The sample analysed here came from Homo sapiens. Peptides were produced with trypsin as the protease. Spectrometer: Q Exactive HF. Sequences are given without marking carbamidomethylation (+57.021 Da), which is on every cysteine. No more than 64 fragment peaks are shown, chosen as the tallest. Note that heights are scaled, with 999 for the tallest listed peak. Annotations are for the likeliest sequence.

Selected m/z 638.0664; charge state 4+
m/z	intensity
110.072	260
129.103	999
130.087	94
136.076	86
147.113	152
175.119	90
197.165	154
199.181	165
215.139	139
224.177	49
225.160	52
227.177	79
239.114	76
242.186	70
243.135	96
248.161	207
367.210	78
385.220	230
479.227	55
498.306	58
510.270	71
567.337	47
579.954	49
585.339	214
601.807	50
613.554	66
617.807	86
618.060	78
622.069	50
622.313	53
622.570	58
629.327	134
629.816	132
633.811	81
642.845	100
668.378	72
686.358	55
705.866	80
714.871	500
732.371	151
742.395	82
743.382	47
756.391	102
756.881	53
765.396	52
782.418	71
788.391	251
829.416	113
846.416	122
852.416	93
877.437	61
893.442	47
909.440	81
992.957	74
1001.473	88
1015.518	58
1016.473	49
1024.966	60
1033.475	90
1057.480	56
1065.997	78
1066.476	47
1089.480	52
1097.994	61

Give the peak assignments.
- y1 +K, 147.113
- y2 +T, 248.161
- y3 +H, 385.220
- y4 +I, 498.306
- y5 +S, 585.339
- y6 +M[Oxidation], 732.371
- y7 +N, 846.416
- y18^2, 1033.475
- y19^2 +E, 1097.994
- b2 +KL, 242.186
- b11^2, 642.845
- b12^2 +S, 686.358
- b13^2 +G, 714.871
- b14^2 +M[Oxidation], 788.391
- b15^2 +Q, 852.416
- b16^2 +N, 909.440
- y1-H2O, 129.103
- y1-NH3, 130.087
- y3-H2O, 367.210
- y6-CH4SO, 668.378
- y7-CH4SO, 782.418
- y8-NH3^2, 479.227
- y18-CH4SO^2, 1001.473
- y18-NH3^2, 1024.966
- y19-CH4SO^2, 1065.997
- y19-NH3^2, 1089.480
- b2-H2O, 224.177
- b2-NH3, 225.160
- b13-H2O^2, 705.866
- p-CH4SO^4, 622.069
- p-NH3^4, 633.811
- int. LL-CO, 199.181
- int. LE-CO, 215.139
- int. LL, 227.177
- int. HT, 239.114
- int. LE, 243.135
- H immonium, 110.072

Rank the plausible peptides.
KLLEGEESRLESGM[Oxidation]QNM[Oxidation]SIHTK - 0.99

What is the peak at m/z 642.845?
The annotation at m/z 642.845 is b11^2, which stands for the first 11 residues (KLLEGEESRLE), charge 2+.

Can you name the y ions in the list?
y1, y2, y3, y4, y5, y6, y7, y18 and y19.

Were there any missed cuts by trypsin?
The number of missed sites is 2: after K1 and R9.